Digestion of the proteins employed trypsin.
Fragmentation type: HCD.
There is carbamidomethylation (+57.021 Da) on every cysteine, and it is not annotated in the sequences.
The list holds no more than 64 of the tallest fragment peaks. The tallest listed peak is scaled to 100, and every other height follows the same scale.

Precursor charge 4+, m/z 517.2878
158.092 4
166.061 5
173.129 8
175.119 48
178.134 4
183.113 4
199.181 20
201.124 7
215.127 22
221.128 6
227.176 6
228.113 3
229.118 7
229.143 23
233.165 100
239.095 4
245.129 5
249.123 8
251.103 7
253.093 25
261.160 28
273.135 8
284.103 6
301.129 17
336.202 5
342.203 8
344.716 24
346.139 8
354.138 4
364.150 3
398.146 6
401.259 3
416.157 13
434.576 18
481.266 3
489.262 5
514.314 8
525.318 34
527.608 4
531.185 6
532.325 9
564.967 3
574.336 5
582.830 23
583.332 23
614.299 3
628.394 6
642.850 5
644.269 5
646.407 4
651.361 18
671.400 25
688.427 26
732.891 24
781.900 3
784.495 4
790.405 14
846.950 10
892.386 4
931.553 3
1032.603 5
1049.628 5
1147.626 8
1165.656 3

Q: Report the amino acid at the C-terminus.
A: Arginine, i.e. R.

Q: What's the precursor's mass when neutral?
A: (m/z − 1.00728) × 4 = 2065.122 Da.

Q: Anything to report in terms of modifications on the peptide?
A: No modifications to list.

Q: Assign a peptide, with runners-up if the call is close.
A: LFILDYHDTFIPFLRR
ID confidence: 99%

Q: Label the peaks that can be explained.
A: 158.092 (y1-NH3) | 175.119 (y1) | 199.181 (int(IL-CO)) | 201.124 (int(LD-CO)) | 221.128 (int(TF-CO)) | 227.176 (int(IL)) | 229.118 (int(LD)) | 233.165 (a2) | 245.129 (int(PF)) | 249.123 (int(TF)) | 253.093 (int(HD)) | 261.160 (b2) | 273.135 (int(YH-CO)) | 301.129 (int(YH)) | 336.202 (y5-NH3²⁺) | 342.203 (int(ILD)) | 344.716 (y5²⁺) | 346.139 (int(DTF-H2O)) | 354.138 (int(HDT)) | 364.150 (int(DTF)) | 401.259 (y6²⁺) | 416.157 (int(DYH)) | 434.576 (y10³⁺) | 514.314 (int(PFLR)) | 525.318 (y8²⁺) | 531.185 (int(DYHD)) | 564.967 (y13³⁺) | 582.830 (y9²⁺) | 583.332 (y9²⁺ isotope) | 642.850 (y10-NH3²⁺) | 651.361 (y10²⁺) | 671.400 (y5-NH3) | 688.427 (y5) | 732.891 (y11²⁺) | 781.900 (y12-NH3²⁺) | 790.405 (y12²⁺) | 846.950 (y13²⁺) | 931.553 (y7-NH3) | 1032.603 (y8-NH3) | 1049.628 (y8) | 1147.626 (y9-NH3)

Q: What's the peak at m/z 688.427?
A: You are looking at y5 at m/z 688.427, which corresponds to the last 5 residues (PFLRR), charge 1+.

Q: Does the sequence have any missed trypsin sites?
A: Cleavage was missed after R15, for a total of 1.

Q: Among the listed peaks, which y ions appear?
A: y1, y5, y6, y8, y9, y10, y11, y12 and y13.

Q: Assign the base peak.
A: m/z 233.165 = a2; the first 2 residues (LF), charge 1+, minus CO.